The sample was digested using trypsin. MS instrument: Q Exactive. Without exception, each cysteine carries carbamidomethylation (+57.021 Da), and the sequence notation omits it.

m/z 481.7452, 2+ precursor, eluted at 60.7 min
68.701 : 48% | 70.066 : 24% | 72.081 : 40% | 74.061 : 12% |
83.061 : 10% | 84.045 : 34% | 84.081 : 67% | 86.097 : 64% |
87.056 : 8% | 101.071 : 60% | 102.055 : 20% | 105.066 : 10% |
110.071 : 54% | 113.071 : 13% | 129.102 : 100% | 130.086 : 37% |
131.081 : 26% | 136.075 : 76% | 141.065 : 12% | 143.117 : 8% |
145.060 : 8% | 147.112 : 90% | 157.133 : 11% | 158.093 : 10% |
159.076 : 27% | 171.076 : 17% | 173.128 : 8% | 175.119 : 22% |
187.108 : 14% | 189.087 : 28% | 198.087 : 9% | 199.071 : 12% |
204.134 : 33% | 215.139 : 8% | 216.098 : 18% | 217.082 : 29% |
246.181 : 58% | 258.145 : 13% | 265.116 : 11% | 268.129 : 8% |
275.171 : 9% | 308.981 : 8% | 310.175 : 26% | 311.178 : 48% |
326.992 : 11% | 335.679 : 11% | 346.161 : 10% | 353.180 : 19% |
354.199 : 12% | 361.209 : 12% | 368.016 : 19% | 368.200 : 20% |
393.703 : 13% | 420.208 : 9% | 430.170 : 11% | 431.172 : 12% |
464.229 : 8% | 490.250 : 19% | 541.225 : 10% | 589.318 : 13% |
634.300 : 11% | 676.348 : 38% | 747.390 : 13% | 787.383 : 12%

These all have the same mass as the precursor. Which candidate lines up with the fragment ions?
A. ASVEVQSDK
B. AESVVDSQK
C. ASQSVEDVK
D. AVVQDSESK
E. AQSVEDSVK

C, namely ASQSVEDVK. Matches (b and y ions) = 4 for A, 2 for B, 7 for C, 1 for D and 3 for E.

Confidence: high, 99%
Assigned peaks: 72.08 imm V | 84.05 imm E-H2O | 84.08 imm K-NH3 | 101.07 imm Q | 102.06 imm E | 129.10 y1-H2O | 130.09 y1-NH3 | 131.08 a2 | 141.07 b2-H2O | 147.11 y1 | 159.08 b2 | 246.18 y2 | 361.21 y3 | 393.70 y7-H2O(2+) | 490.25 y4 | 589.32 y5 | 676.35 y6 | 787.38 y7-NH3